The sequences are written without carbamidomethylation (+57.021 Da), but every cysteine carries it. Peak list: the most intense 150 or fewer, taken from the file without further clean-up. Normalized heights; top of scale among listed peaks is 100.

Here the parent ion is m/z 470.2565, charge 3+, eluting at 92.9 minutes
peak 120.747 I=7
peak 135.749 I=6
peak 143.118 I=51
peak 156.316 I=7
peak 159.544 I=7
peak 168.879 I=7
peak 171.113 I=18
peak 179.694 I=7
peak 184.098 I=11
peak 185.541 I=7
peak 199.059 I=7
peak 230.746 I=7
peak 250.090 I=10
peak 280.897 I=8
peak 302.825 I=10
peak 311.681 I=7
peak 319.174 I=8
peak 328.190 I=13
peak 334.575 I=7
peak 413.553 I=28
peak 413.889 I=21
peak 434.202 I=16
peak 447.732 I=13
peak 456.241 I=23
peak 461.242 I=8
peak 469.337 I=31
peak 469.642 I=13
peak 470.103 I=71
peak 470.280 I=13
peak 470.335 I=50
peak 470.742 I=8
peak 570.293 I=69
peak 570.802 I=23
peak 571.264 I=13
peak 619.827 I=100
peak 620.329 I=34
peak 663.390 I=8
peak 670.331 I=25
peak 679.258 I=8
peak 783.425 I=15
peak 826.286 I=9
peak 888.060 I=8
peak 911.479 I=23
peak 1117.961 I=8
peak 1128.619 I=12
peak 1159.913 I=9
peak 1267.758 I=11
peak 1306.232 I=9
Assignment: GIVK[Succinyl]QIVHDSGR
Reliability: firm, 99%
Molecular formula: C60H101N19O20; Matched intensity: 48%; Protein: Large ribosomal subunit protein uL2B (RPL2B, P0CX46); Position in protein: 43-54; Residues the ladder does not order: G1-I2, S10-R12
Peak assignments:
y10^2	619.827
y9^2	570.293
a2	143.118
y10^2 iso1	620.329
y6	670.331
y8^2	456.241
y8	911.479
b2	171.113
y4	434.202
y7	783.425
y8-17^2	447.732
y5	571.264
internal VK[Succinyl]	328.190
y3	319.174

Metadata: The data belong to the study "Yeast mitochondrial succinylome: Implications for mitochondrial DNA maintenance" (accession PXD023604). Sample source (organism): Saccharomyces cerevisiae. Conditions of this sample: material: mitochondria (mitoplasts); genotype: wild type; extract: anti-succinyllysine enrichment. Proteolysis: trypsin. Instrument: LTQ Orbitrap Elite (fragmentation by HCD).